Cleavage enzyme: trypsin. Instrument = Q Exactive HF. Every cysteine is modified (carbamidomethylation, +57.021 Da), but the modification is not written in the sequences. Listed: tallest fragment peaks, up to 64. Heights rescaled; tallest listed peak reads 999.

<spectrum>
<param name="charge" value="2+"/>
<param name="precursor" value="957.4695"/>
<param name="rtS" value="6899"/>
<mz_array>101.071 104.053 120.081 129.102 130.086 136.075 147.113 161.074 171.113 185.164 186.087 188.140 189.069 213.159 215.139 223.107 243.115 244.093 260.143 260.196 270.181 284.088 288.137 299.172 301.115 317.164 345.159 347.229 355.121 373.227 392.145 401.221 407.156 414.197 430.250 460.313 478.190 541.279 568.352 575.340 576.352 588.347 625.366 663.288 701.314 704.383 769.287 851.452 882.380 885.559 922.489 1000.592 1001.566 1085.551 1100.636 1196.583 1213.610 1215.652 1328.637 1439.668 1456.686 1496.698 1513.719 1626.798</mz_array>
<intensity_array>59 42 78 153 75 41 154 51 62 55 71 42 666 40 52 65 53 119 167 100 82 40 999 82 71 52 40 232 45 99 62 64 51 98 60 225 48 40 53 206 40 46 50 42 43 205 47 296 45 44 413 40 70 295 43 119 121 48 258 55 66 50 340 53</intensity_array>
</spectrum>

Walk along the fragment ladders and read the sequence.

The 2+ precursor ion, m/z 957.4695, has neutral mass 1912.924 Da.

y ladder, starting at 19.018 for water plus a proton, read from the C-terminus:
y1 147.113: +128.095 = K
y2 260.196: +113.083 = L/I
y3 347.229: +87.033 = S
y4 460.313: +113.084 = L/I
y5 575.340: +115.027 = D
y6 704.383: +129.043 = E
y7 851.452: +147.069 = F
y8 922.489: +71.037 = A
y9 1085.551: +163.062 = Y
y10 1213.610: +128.059 = Q
y11 1328.637: +115.027 = D
y12 1456.686: +128.049 = Q
y13 1513.719: +57.033 = G
y14 1626.798: +113.079 = L/I
MH+ - last y ion: 287.13 = perhaps M + R, or T + W (order unknown)

b ladder, starting at 1.007 for a proton, read from the N-terminus:
b2 189.069: +188.062 = perhaps G + M, or S + T (order unknown)
b3 288.137: +99.068 = V
b4 401.221: +113.084 = L/I

These steps get as far as <188.062>VLGQDQYAFEDLSLK, leaving the gaps open. L is written for L/I.

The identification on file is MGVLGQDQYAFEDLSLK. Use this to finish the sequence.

The gap of 188.062 is MG, calculated 188.062.
Its calculated mass is 1912.924 Da, and the precursor gives 1912.924.

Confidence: 99%
Labelled peaks: 101.071 -> immonium Q, 104.053 -> immonium M, 120.081 -> immonium F, 129.102 -> y1-H2O, 130.086 -> y1-NH3, 136.075 -> immonium Y, 147.113 -> y1, 161.074 -> a2, 171.113 -> int. LG, 185.164 -> int. VL-CO, 186.087 -> int. GQ, 189.069 -> b2, 213.159 -> int. VL, 244.093 -> int. QD, 260.143 -> a3, 260.196 -> y2, 270.181 -> int. GVL, 288.137 -> b3, 299.172 -> int. LGQ, 301.115 -> int. GQD, 347.229 -> y3, 373.227 -> a4, 392.145 -> int. FED, 401.221 -> b4, 407.156 -> int. DQY, 414.197 -> int. LGQD, 460.313 -> y4, 478.190 -> int. DQYA, 575.340 -> y5, 704.383 -> y6, 851.452 -> y7, 922.489 -> y8, 1085.551 -> y9, 1196.583 -> y10-NH3, 1213.610 -> y10, 1328.637 -> y11, 1439.668 -> y12-NH3, 1456.686 -> y12, 1496.698 -> y13-NH3, 1513.719 -> y13, 1626.798 -> y14